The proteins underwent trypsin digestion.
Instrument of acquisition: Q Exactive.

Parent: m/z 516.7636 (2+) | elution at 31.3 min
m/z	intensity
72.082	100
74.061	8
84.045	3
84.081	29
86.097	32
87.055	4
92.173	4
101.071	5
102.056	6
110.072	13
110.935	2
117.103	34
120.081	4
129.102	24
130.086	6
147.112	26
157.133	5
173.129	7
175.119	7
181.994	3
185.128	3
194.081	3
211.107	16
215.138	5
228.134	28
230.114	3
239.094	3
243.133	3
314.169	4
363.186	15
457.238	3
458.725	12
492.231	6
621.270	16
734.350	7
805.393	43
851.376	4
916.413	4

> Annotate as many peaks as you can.
| m/z | ion |
|---|---|
| 147.112 | y1 +K |
| 363.186 | y3 +SE |
| 492.231 | y4 +E |
| 621.270 | y5 +E |
| 734.350 | y6 +I |
| 805.393 | y7 +A |
| 228.134 | b2 +VQ |
| 129.102 | y1-H2O |
| 130.086 | y1-NH3 |
| 916.413 | y8-NH3 |
| 211.107 | b2-NH3 |
| 157.133 | int AI-CO |
| 185.128 | int AI |
| 215.138 | int IE-CO |
| 243.133 | int IE |
| 314.169 | int AIE |
| 72.082 | imm. V |
| 84.045 | imm. E-H2O |
| 84.081 | imm. K-NH3 |
| 86.097 | imm. L/I |
| 101.071 | imm. Q |
| 102.056 | imm. E |

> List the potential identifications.
VQAIEESEK [99%]

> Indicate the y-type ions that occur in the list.
y1, y3, y4, y5, y6 and y7.

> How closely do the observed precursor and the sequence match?
theoretical_mz=516.7640; error=-0.8 ppm.